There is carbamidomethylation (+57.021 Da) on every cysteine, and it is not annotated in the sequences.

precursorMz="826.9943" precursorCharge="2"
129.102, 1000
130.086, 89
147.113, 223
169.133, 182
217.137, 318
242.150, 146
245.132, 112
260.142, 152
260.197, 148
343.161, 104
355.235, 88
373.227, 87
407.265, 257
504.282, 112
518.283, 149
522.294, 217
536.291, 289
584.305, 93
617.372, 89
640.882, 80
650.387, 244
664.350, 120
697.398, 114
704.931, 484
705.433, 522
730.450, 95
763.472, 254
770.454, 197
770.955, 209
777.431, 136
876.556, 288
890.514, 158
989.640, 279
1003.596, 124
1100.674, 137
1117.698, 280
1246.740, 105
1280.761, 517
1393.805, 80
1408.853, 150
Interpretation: IMKYQLLLKDFLK, secure, 99%
Precursor error: +0.3 ppm; Backbone bonds with an ion: 12 of 12; Order not shown by the fragments: none
Interpreted peaks: 129.102 = y1-H2O; 130.086 = y1-NH3; 147.113 = y1; 217.137 = a2; 242.150 = internal-QL; 245.132 = b2; 260.142 = internal-MK; 260.197 = y2; 355.235 = internal-QLL; 373.227 = b3; 407.265 = y3; 504.282 = y4-H2O; 518.283 = b4-H2O; 522.294 = y4; 536.291 = b4; 640.882 = y10++; 650.387 = y5; 664.350 = b5; 697.398 = b11++; 704.931 = y11++; 705.433 = y11++ 13C; 763.472 = y6; 770.454 = y12++; 770.955 = y12++ 13C; 777.431 = b6; 876.556 = y7; 890.514 = b7; 989.640 = y8; 1003.596 = b8; 1100.674 = y9-NH3; 1117.698 = y9; 1280.761 = y10; 1393.805 = b11; 1408.853 = y11

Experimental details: Source organism: Homo sapiens. Proteins were digested with trypsin. Fragmentation method: HCD.